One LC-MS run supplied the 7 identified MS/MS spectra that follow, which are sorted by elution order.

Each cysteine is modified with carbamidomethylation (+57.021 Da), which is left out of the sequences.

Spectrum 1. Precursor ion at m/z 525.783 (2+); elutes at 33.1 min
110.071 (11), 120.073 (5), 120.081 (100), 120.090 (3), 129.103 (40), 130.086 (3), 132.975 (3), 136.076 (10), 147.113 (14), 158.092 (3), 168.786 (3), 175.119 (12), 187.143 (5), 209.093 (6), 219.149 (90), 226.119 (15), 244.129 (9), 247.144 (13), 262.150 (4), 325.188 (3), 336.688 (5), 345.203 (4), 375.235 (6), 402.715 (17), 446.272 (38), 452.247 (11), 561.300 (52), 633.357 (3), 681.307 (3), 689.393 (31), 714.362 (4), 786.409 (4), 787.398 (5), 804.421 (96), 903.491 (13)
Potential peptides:
#1 FVDKDALSR (99%)
Peak annotations:
110.071 11 ?
120.073 5 ?
120.081 100 imm F
120.090 3 ?
129.103 40 ?
130.086 3 ?
132.975 3 ?
136.076 10 ?
147.113 14 ?
158.092 3 y1-17
168.786 3 ?
175.119 12 y1
187.143 5 ?
209.093 6 ?
219.149 90 a2
226.119 15 ?
244.129 9 internal DK
247.144 13 b2
262.150 4 y2
325.188 3 ?
336.688 5 y6-17(2+)
345.203 4 y6(2+)
375.235 6 y3
402.715 17 y7(2+)
446.272 38 y4
452.247 11 y8(2+)
561.300 52 y5
633.357 3 ?
681.307 3 ?
689.393 31 y6
714.362 4 ?
786.409 4 y7-18
787.398 5 y7-17
804.421 96 y7
903.491 13 y8

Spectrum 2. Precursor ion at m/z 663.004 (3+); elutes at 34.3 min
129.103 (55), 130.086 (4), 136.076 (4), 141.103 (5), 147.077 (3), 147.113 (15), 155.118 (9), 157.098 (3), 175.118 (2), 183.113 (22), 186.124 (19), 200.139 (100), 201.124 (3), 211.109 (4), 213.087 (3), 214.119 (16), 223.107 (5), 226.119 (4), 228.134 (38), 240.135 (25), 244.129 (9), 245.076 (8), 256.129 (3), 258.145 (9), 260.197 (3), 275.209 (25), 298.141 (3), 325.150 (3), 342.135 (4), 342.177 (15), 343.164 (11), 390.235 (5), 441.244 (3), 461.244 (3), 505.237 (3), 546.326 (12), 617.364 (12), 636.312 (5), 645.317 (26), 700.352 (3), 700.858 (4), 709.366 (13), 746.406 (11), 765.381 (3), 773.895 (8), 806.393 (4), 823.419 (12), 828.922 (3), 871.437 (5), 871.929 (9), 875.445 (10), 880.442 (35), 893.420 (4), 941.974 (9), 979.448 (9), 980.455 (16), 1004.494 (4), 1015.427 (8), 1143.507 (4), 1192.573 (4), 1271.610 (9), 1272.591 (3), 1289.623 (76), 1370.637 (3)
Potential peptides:
#1 NLNVEKPSTEEEAGVDKK (99%)
Peak annotations:
129.103 55 y1-18
130.086 4 y1-17
136.076 4 ?
141.103 5 ?
147.077 3 ?
147.113 15 y1
155.118 9 ?
157.098 3 internal GV
175.118 2 ?
183.113 22 ?
186.124 19 internal NV-28
200.139 100 a2
201.124 3 ?
211.109 4 b2-17
213.087 3 ?
214.119 16 internal NV
223.107 5 ?
226.119 4 ?
228.134 38 b2
240.135 25 internal EK-18
244.129 9 internal DK
245.076 8 ?
256.129 3 ?
258.145 9 internal EK
260.197 3 ?
275.209 25 y2
298.141 3 ?
325.150 3 b3-17
342.135 4 ?
342.177 15 b3
343.164 11 internal NVE
390.235 5 y3
441.244 3 b4
461.244 3 ?
505.237 3 ?
546.326 12 y5
617.364 12 y6
636.312 5 y12-18(2+)
645.317 26 y12(2+)
700.352 3 y13-18(2+)
700.858 4 y13-17(2+)
709.366 13 y13(2+)
746.406 11 y7
765.381 3 y14-17(2+)
773.895 8 y14(2+)
806.393 4 ?
823.419 12 y15(2+)
828.922 3 ?
871.437 5 y16-18(2+)
871.929 9 y16-17(2+)
875.445 10 y8
880.442 35 y16(2+)
893.420 4 ?
941.974 9 ?
979.448 9 ?
980.455 16 ?
1004.494 4 y9
1015.427 8 ?
1143.507 4 ?
1192.573 4 y11
1271.610 9 y12-18
1272.591 3 y12-17
1289.623 76 y12
1370.637 3 b12

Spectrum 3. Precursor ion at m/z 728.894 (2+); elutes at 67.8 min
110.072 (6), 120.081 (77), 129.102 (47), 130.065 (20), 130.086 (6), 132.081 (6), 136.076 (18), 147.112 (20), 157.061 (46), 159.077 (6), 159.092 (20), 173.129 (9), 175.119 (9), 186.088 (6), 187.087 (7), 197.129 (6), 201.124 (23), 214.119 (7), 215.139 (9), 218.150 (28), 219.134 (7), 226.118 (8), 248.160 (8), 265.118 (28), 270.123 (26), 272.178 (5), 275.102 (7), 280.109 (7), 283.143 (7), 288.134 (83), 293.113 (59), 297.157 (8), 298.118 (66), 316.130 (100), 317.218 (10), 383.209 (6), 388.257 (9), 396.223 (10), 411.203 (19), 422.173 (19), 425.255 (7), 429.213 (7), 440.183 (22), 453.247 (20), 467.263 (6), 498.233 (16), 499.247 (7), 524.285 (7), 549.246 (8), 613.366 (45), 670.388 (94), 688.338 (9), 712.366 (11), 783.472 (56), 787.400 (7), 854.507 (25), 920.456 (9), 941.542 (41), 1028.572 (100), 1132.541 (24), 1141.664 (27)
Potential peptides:
#1 EWISSALGPQAVAK (99%)
Peak annotations:
110.072 6 ?
120.081 77 ?
129.102 47 y1-18
130.065 20 ?
130.086 6 y1-17
132.081 6 ?
136.076 18 ?
147.112 20 y1
157.061 46 ?
159.077 6 internal SA
159.092 20 imm W
173.129 9 ?
175.119 9 ?
186.088 6 ?
187.087 7 ?
197.129 6 ?
201.124 23 y2-17
214.119 7 ?
215.139 9 ?
218.150 28 y2
219.134 7 ?
226.118 8 internal PQ
248.160 8 ?
265.118 28 ?
270.123 26 ?
272.178 5 ?
275.102 7 ?
280.109 7 ?
283.143 7 ?
288.134 83 a2
293.113 59 ?
297.157 8 internal PQA
298.118 66 b2-18
316.130 100 b2
317.218 10 y3
383.209 6 ?
388.257 9 y4
396.223 10 internal LGPQ
411.203 19 b3-18
422.173 19 ?
425.255 7 ?
429.213 7 b3
440.183 22 ?
453.247 20 ?
467.263 6 internal PQAVA
498.233 16 b4-18
499.247 7 ?
524.285 7 ?
549.246 8 ?
613.366 45 y6
670.388 94 y7
688.338 9 ?
712.366 11 ?
783.472 56 y8
787.400 7 b7
854.507 25 y9
920.456 9 ?
941.542 41 y10
1028.572 100 y11
1132.541 24 ?
1141.664 27 y12

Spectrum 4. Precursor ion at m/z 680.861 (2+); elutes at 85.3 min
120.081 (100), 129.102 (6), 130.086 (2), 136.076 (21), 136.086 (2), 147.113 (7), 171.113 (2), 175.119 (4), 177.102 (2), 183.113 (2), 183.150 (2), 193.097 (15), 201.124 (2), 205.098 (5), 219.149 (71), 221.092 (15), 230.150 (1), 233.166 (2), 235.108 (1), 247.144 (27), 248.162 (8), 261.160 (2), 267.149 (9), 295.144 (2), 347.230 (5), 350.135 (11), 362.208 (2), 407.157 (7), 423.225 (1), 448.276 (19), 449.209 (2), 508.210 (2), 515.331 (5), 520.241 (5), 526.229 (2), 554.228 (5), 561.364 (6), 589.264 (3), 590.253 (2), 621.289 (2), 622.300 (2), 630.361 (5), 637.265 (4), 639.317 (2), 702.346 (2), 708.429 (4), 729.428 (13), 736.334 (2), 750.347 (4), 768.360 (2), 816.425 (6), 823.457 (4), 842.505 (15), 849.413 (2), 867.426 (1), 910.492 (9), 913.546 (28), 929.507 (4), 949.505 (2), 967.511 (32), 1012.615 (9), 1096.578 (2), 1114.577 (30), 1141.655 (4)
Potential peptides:
#1 VFFGSDFITVTK (99%)
Peak annotations:
120.081 100 imm F
129.102 6 y1-18
130.086 2 y1-17
136.076 21 ?
136.086 2 ?
147.113 7 y1
171.113 2 ?
175.119 4 ?
177.102 2 internal FG-28
183.113 2 internal TV-18
183.150 2 ?
193.097 15 ?
201.124 2 internal TV
205.098 5 internal FG
219.149 71 a2
221.092 15 ?
230.150 1 y2-18
233.166 2 internal FI-28
235.108 1 ?
247.144 27 b2
248.162 8 y2
261.160 2 internal FI
267.149 9 internal FF-28
295.144 2 internal FF
347.230 5 y3
350.135 11 internal SDF
362.208 2 internal FIT
407.157 7 internal FGSD
423.225 1 ?
448.276 19 y4
449.209 2 ?
508.210 2 ?
515.331 5 ?
520.241 5 ?
526.229 2 ?
554.228 5 ?
561.364 6 y5
589.264 3 ?
590.253 2 ?
621.289 2 ?
622.300 2 ?
630.361 5 ?
637.265 4 ?
639.317 2 ?
702.346 2 ?
708.429 4 y6
729.428 13 ?
736.334 2 ?
750.347 4 ?
768.360 2 ?
816.425 6 ?
823.457 4 y7
842.505 15 ?
849.413 2 ?
867.426 1 ?
910.492 9 y8
913.546 28 ?
929.507 4 ?
949.505 2 y9-18
967.511 32 y9
1012.615 9 ?
1096.578 2 y10-18
1114.577 30 y10
1141.655 4 ?

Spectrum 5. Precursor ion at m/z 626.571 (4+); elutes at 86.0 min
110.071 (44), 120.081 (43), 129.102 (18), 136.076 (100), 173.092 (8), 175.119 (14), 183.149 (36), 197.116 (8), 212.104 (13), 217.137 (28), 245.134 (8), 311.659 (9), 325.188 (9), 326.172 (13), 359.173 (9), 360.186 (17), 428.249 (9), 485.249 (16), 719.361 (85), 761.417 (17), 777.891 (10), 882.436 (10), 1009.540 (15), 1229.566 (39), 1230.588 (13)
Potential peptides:
#1 LPNFLVQHPIDPSYYPHFYR (90%)
Peak annotations:
110.071 44 imm H
120.081 43 imm F
129.102 18 ?
136.076 100 imm Y
173.092 8 ?
175.119 14 y1
183.149 36 a2
197.116 8 ?
212.104 13 internal PN
217.137 28 ?
245.134 8 ?
311.659 9 y4(2+)
325.188 9 b3
326.172 13 internal PID
359.173 9 internal PNF
360.186 17 y5(2+)
428.249 9 ?
485.249 16 y3
719.361 85 y5
761.417 17 ?
777.891 10 ?
882.436 10 y6
1009.540 15 ?
1229.566 39 y9
1230.588 13 ?

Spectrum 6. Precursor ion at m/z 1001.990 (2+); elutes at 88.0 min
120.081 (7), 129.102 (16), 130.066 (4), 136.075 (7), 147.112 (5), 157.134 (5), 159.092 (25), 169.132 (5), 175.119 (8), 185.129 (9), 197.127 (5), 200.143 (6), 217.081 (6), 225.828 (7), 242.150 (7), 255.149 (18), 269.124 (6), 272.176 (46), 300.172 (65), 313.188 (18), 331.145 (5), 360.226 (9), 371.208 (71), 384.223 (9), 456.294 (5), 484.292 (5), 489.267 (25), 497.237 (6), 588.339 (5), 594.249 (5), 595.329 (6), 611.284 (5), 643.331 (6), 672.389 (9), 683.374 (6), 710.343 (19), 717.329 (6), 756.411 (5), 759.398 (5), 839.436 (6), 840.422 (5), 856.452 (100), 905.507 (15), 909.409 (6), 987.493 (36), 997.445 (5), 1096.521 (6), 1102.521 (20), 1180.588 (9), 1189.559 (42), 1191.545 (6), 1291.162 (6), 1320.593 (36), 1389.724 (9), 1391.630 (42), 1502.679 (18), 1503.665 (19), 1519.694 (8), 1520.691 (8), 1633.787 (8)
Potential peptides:
#1 WLALQAMSDMPGNVENVK (99%)
Peak annotations:
120.081 7 ?
129.102 16 y1-18
130.066 4 ?
136.075 7 ?
147.112 5 y1
157.134 5 internal LA-28
159.092 25 imm W
169.132 5 ?
175.119 8 ?
185.129 9 internal LA
197.127 5 ?
200.143 6 ?
217.081 6 ?
225.828 7 ?
242.150 7 internal LQ
255.149 18 ?
269.124 6 internal PGN
272.176 46 a2
300.172 65 b2
313.188 18 internal ALQ
331.145 5 internal QAM
360.226 9 y3
371.208 71 b3
384.223 9 internal ALQA
456.294 5 a4
484.292 5 b4
489.267 25 y4
497.237 6 internal PGNVE
588.339 5 y5
594.249 5 ?
595.329 6 b5-17
611.284 5 ?
643.331 6 ?
672.389 9 ?
683.374 6 ?
710.343 19 ?
717.329 6 ?
756.411 5 ?
759.398 5 y7
839.436 6 ?
840.422 5 ?
856.452 100 y8
905.507 15 ?
909.409 6 ?
987.493 36 y9
997.445 5 ?
1096.521 6 ?
1102.521 20 y10
1180.588 9 ?
1189.559 42 y11
1191.545 6 ?
1291.162 6 ?
1320.593 36 y12
1389.724 9 ?
1391.630 42 y13
1502.679 18 ?
1503.665 19 ?
1519.694 8 y14
1520.691 8 y14 isotope
1633.787 8 ?

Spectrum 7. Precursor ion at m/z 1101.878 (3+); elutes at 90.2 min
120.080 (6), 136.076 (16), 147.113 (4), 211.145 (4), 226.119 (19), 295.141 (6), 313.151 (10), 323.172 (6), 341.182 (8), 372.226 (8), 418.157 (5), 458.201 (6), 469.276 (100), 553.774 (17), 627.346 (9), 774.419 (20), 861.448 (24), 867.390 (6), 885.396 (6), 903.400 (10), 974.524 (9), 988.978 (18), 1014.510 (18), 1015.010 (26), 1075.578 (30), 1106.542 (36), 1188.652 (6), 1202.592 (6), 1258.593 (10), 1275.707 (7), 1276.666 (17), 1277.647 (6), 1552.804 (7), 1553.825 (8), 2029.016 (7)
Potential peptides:
#1 SQDSPVSTTPLYPQSYGGYSITLSFGTPPQK (90%)
Peak annotations:
120.080 6 imm F
136.076 16 imm Y
147.113 4 y1
211.145 4 internal PL
226.119 19 internal PQ
295.141 6 internal PQS-18
313.151 10 internal PQS
323.172 6 internal PPQ
341.182 8 ?
372.226 8 y3
418.157 5 b4
458.201 6 ?
469.276 100 y4
553.774 17 ?
627.346 9 y6
774.419 20 y7
861.448 24 y8
867.390 6 ?
885.396 6 b9-18
903.400 10 b9
974.524 9 y9
988.978 18 ?
1014.510 18 y19(2+)
1015.010 26 y19(2+) isotope
1075.578 30 y10
1106.542 36 ?
1188.652 6 y11
1202.592 6 ?
1258.593 10 b12-18
1275.707 7 y12
1276.666 17 ?
1277.647 6 ?
1552.804 7 y15
1553.825 8 ?
2029.016 7 ?

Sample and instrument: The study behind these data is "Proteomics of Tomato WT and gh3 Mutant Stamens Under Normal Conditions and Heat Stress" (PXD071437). Organism of origin: Solanum lycopersicum. Sample details: strain: Micro-Tom; material: stamens from 10 mm floral buds. The enzyme used for digestion was trypsin. Spectra were acquired on Q Exactive.